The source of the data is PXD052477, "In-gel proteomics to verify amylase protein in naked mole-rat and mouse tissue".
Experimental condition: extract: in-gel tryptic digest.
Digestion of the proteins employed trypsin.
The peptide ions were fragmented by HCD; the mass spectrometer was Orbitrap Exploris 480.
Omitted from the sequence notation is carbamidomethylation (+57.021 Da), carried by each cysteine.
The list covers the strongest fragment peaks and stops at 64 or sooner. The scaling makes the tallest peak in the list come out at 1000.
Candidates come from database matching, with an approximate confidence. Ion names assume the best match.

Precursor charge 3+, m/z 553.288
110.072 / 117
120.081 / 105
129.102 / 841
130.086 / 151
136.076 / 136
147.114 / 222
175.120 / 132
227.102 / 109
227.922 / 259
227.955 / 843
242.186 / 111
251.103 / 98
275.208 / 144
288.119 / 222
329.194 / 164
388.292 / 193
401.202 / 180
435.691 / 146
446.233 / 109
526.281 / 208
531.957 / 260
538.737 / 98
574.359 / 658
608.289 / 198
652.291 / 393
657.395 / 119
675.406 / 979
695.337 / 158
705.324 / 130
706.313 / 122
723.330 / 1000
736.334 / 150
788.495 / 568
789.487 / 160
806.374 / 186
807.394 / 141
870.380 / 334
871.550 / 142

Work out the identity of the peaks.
{"y1": 147.11, "y2": 275.21, "y3": 388.29, "y5": 574.36, "y6": 675.41, "y7": 788.50, "b6": 652.29, "b7": 723.33, "b8": 870.38, "b8²⁺": 435.69, "y1-H2O": 129.10, "y1-NH3": 130.09, "y6-H2O": 657.40, "y6-H2O²⁺": 329.19, "b2-NH3": 227.10, "b7-H2O": 705.32, "b7-NH3": 706.31, "b8-CH4SO": 806.37, "a7": 695.34, "prec-CH4SO³⁺": 531.96, "int LK": 242.19, "int TGE": 288.12, "int LTGE": 401.20, "imm. Y": 136.08}

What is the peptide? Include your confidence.
KDYTSGAM(ox)LTGELKK
ID confidence: 99%

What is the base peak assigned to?
The ion b7 accounts for m/z 723.330: the first 7 residues (KDYTSGA), charge 1+.

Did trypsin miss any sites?
Total missed: 2 (after K1 and K14).

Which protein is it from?
Tryptophan--tRNA ligase, cytoplasmic (Wars1, P32921, Mus musculus), residues 422 to 436; the same sequence is also encoded elsewhere (other genes: 2).

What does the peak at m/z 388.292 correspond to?
Peak m/z 388.292 -> y3: the last 3 residues (LKK), charge 1+.